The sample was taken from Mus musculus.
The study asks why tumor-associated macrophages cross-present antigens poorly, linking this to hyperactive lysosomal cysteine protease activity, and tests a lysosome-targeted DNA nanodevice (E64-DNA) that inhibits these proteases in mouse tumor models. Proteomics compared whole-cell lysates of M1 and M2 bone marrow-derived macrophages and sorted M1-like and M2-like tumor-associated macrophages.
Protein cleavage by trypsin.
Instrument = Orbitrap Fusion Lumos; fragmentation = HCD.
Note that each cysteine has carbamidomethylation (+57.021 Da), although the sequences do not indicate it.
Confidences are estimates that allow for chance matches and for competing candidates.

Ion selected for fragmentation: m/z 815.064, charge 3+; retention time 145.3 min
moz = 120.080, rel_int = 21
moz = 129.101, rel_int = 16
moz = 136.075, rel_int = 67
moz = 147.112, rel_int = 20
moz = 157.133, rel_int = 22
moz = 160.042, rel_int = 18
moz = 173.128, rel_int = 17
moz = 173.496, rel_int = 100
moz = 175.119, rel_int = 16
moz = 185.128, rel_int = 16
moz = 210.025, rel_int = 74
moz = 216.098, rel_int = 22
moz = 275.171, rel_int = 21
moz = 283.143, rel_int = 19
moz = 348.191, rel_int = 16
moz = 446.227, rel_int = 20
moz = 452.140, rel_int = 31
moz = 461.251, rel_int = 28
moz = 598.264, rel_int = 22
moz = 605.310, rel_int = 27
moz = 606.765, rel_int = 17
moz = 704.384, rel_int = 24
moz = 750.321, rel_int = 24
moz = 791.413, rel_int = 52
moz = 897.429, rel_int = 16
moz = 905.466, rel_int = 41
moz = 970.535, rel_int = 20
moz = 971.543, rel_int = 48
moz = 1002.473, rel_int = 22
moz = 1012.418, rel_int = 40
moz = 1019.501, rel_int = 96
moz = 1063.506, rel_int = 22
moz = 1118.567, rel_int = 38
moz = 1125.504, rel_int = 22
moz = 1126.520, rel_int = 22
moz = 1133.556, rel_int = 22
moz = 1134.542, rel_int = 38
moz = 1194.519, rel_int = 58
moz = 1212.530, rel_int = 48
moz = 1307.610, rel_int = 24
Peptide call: SQYAHYFDLSLVNNSVDETLK (99%)
Modifications: none
Formula: C109H163N27O37
Explained intensity: 54%
Source protein: 55 kDa erythrocyte membrane protein (Mpp1, P70290)
Protein positions: 424-444
Species: Mus musculus
Residues whose order the peaks leave open: S1-Q2, Y3-Y6, F7-D8, D17-L20
Annotation:
y1 147.112
y5 605.310
y6 704.384
y7 791.413
y8 905.466
y9 1019.501
y10 1118.567
b2 216.098
b6 750.321
b8 1012.418
b9 1125.504
b10 1212.530
b10^2+ 606.765
y1-18 129.101
y9-17 1002.473
b10-18 1194.519
b10-17^2+ 598.264
b11-18 1307.610
immonium F 120.080
immonium Y 136.075